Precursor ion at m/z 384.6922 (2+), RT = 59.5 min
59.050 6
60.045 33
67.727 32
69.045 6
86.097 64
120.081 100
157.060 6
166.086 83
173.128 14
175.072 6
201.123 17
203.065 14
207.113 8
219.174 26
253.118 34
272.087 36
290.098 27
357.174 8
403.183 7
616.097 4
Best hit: SDSIISF 99%
Modifications: none; Calculated mass: 767.3701 Da; Precursor mass error: -0.4 ppm; Protein: Large ribosomal subunit protein P1B (RPP1B, P10622); Position in protein: 2-8; Organism: Saccharomyces cerevisiae; Observed mass: 767.370 Da; Specificity: one end was not made by the enzyme; Order taken from the database: S1-D2
What each peak is: a1 = 60.045; immonium L/I = 86.097; immonium F = 120.081; y1 = 166.086; internal SI-28 = 173.128; a2 = 175.072; internal SI = 201.123; b2 = 203.065; y2 = 253.118; b3-18 = 272.087; b3 = 290.098; b4 = 403.183

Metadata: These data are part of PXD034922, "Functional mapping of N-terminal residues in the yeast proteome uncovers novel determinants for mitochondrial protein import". Sample: Saccharomyces cerevisiae. Conditions of this sample: strain: BY4741; material: cells; genotype: ARD1-protein A tagged; treatment: bait Ard1p (NatA); extract: IgG affinity purification of translating ribosomes (sel-TRAP). The enzyme used for digestion was trypsin. The spectra come from Q Exactive, and fragmentation was by HCD.